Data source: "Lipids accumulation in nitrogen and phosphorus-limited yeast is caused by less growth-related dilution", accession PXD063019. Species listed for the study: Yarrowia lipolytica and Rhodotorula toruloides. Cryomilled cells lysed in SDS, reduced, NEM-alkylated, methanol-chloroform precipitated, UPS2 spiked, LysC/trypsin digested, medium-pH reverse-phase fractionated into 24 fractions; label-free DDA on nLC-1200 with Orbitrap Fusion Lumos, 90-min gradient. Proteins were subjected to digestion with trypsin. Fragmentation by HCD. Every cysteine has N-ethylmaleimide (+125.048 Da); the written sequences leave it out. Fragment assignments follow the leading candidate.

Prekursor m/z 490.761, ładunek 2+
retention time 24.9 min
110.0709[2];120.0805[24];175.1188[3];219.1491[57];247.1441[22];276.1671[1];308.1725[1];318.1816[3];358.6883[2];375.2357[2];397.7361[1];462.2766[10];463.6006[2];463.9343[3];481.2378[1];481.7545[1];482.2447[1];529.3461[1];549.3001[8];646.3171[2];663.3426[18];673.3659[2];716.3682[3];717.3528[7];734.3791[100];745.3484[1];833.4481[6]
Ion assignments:
734.3791,y7
219.1491,a2
120.0805,Imm-F
247.1441,b2
663.3426,y6
549.3001,y5
717.3528,y7-NH3
833.4481,y8
318.1816,b3
716.3682,y7-H2O
175.1188,y1
375.2357,y3
358.6883,y7-H2O^2
646.3171,y6-NH3
276.1671,y2
481.7545,precursor-H2O^2
482.2447,precursor-NH3^2
Likeliest peptide: FVANSSVTR (confident)
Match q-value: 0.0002